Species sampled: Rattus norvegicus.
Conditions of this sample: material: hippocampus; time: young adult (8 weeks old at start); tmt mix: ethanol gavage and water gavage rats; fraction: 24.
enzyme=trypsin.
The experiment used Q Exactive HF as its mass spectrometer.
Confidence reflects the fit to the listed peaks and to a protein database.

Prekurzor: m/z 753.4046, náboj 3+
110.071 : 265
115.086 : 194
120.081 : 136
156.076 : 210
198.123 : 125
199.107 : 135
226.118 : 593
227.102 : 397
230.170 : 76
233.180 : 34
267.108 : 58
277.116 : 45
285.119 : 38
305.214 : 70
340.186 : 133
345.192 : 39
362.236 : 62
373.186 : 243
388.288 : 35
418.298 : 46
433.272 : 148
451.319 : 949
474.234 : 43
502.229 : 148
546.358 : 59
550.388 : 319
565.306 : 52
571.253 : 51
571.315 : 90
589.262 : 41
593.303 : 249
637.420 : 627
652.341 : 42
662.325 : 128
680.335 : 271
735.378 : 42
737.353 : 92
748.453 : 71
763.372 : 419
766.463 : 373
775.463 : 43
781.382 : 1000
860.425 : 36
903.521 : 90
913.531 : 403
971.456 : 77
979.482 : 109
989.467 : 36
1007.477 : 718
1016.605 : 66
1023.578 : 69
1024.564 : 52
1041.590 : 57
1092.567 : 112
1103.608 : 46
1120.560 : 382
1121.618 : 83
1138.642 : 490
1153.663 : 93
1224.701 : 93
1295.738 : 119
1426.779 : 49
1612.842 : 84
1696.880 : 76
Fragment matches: 451.319: y1 +K[TMTpro] | 550.388: y2 +V | 637.420: y3 +S | 766.463: y4 +E | 913.531: y5 +F | 1041.590: y6 +Q | 1138.642: y7 +P | 362.236: b1 +[TMTpro]-G | 433.272: b2 +A | 593.303: b3 +C[Carbamidomethyl] | 680.335: b4 +S | 781.382: b5 +T | 1007.477: b7 +PE | 1120.560: b8 +L | 748.453: y4-H2O | 1023.578: y6-H2O | 1024.564: y6-NH3 | 1121.618: y7-NH3 | 662.325: b4-H2O | 763.372: b5-H2O | 860.425: b6-H2O | 989.467: b7-H2O | 565.306: a3 | 652.341: a4 | 979.482: a7 | 1092.567: a8 | 198.123: PQ-CO internal | 199.107: TP internal | 226.118: PQ internal | 227.102: PE internal | 277.116: FE internal | 340.186: PEL internal | 373.186: PQF internal | 502.229: PQFE internal | 589.262: PQFES internal | 120.081: immonium F | 305.214: tag ion
Best match: [TMTpro]-GAC[Carbamidomethyl]STPELPQFESVK[TMTpro] (confidence 99%)
Calculated monoisotopic mass: 2257.1910 Da
Matched intensity: 81%
Backbone bonds with an ion: 13 of 14
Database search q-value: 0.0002
Source protein: Band 4.1-like protein 1 (Epb41l1, Q9WTP0)
Position in protein: 681-695
Protein's organism: Rattus norvegicus
Measured neutral mass: 2257.192 Da
Order not fixed by the main ion series: P6-E7